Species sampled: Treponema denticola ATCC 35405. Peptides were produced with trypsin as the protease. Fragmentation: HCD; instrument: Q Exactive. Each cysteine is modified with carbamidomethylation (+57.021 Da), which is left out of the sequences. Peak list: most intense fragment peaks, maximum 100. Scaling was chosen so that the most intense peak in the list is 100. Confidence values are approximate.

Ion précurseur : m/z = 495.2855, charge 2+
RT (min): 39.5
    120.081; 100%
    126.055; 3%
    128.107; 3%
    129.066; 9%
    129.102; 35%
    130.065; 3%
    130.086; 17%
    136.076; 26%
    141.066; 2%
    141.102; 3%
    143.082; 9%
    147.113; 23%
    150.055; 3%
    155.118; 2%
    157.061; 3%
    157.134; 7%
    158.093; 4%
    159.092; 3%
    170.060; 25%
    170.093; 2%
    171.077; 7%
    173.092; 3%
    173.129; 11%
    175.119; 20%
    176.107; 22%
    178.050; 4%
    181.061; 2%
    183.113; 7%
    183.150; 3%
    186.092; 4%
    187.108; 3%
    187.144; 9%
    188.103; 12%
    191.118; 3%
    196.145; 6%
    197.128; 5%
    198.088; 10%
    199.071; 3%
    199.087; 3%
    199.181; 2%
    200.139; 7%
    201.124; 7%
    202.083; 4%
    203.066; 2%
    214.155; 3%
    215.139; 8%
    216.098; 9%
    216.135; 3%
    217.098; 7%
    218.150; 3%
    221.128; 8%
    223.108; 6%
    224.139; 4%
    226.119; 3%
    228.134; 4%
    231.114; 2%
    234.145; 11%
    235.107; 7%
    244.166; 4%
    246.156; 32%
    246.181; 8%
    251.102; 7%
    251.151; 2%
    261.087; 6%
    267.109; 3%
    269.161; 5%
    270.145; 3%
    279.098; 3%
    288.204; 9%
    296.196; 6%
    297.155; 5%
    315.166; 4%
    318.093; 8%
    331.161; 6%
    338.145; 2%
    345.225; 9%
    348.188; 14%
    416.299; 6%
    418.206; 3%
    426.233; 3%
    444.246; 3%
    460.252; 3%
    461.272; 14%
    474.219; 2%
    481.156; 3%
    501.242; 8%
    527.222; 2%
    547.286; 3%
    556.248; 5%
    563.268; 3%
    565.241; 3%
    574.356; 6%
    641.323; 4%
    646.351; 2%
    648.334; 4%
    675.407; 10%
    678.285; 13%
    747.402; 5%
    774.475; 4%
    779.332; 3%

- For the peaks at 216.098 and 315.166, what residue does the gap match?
  The two peaks differ by 99.068; this matches valine (V), residue mass 99.068.

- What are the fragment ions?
  y1-H2O = 129.102 | y1 = 147.113 | y1-NH3 = 130.086 | y4 = 461.272 | y3 = 348.188 | a2 = 188.103 | y2 = 234.145 | b2-H2O = 198.088 | y6 = 675.407 | b2 = 216.098 | y5 = 574.356 | y3-NH3 = 331.161 | b3-H2O = 297.155 | b3 = 315.166 | y7 = 774.475 | y4-NH3 = 444.246 | y2-H2O = 216.135 | b2-NH3 = 199.071

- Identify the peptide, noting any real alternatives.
  NTVTILNSK
Match confidence: confident

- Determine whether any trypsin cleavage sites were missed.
  Count: 0.

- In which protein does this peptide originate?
  Abortive phage infection protein C-terminal domain-containing protein (TDE_0910, Q73P89), residues 535 to 543.